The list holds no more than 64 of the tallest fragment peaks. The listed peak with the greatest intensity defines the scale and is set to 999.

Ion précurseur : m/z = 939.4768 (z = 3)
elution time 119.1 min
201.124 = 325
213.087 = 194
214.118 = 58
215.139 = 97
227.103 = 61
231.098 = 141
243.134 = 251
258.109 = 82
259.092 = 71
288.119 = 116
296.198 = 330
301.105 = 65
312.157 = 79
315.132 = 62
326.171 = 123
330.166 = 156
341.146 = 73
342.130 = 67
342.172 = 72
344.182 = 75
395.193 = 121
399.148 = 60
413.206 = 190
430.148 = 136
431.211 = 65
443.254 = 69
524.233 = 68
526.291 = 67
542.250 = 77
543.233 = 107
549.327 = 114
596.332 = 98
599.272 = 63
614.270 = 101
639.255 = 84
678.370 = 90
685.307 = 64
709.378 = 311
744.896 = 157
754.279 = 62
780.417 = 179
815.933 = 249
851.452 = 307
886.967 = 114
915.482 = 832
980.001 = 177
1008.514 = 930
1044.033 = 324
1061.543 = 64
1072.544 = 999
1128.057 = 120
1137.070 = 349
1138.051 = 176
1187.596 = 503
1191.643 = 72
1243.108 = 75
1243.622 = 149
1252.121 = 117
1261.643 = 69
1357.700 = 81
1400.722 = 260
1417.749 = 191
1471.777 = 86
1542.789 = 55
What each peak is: {"b2": 201.12, "internal ET-H2O": 213.09, "internal AAA": 214.12, "internal LE-CO": 215.14, "internal PE": 227.10, "internal ET": 231.10, "internal LE": 243.13, "internal EGA": 258.11, "internal EE": 259.09, "internal TEG": 288.12, "b3-H2O": 296.20, "internal SLE-H2O": 312.16, "internal EGAG": 315.13, "internal LET-H2O": 326.17, "internal SLE": 330.17, "internal LET": 344.18, "internal SLET": 431.21, "b4": 443.25, "b5-H2O": 526.29, "y4": 549.33, "y10++": 596.33, "y5": 678.37, "y12++": 709.38, "y13++": 744.90, "y14++": 780.42, "y15++": 815.93, "y16++": 851.45, "y17++": 886.97, "y18++": 915.48, "y19++": 980.00, "y20++": 1008.51, "y21++": 1044.03, "y9-NH3": 1061.54, "y22++": 1072.54, "y23-H2O++": 1128.06, "y23++": 1137.07, "y24++": 1187.60, "y10": 1191.64, "y25-H2O++": 1243.11, "y25++": 1252.12, "y12-NH3": 1400.72, "y12": 1417.75, "y14-NH3": 1542.79}
Leading candidate: LSLETEGAGEGAAAAAPELSALEEAFRR (high, 99%)
Chemical formula: C120H194N34O44
Theoretical neutral mass: 2815.3988 Da
Intensity explained: 82%
Bonds covered: 18 of 27
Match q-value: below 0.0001
Organism: Felis catus
Observed mass: 2815.409 Da

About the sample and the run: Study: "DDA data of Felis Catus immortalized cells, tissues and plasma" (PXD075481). Species of origin: Felis catus. Sample details: material: brain tissue; health: healthy. Digestion of the proteins employed trypsin. How were the spectra acquired? On Q Exactive HF, using HCD.